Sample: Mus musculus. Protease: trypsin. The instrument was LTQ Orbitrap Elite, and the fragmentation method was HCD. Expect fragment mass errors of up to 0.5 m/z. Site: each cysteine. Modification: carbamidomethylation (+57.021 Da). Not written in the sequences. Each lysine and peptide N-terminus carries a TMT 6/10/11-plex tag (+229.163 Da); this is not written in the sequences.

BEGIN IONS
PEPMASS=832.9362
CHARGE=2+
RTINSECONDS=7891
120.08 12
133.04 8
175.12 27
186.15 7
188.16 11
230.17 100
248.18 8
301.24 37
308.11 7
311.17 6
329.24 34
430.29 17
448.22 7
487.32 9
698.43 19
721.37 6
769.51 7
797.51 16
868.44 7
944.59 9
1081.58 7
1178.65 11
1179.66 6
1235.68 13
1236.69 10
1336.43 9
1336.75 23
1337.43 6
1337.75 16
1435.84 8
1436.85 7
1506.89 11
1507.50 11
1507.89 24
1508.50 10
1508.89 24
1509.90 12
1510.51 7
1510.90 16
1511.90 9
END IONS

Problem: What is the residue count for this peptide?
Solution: The peptide has 14 residues.

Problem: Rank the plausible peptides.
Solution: VTGPGGVFCIGSER - 0.99

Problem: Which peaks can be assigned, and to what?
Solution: F immonium at 120.08, y1 at 175.12, a1 at 301.24, b1 at 329.24, b2 at 430.29, y4 at 448.22, b3 at 487.32, b6 at 698.43, y6 at 721.37, a7 at 769.51, b7 at 797.51, y7 at 868.44, b8 at 944.59, y10 at 1081.58, y11 at 1178.65, y11 isotope at 1179.66, y12 at 1235.68, y12 isotope at 1236.69, y13 at 1336.75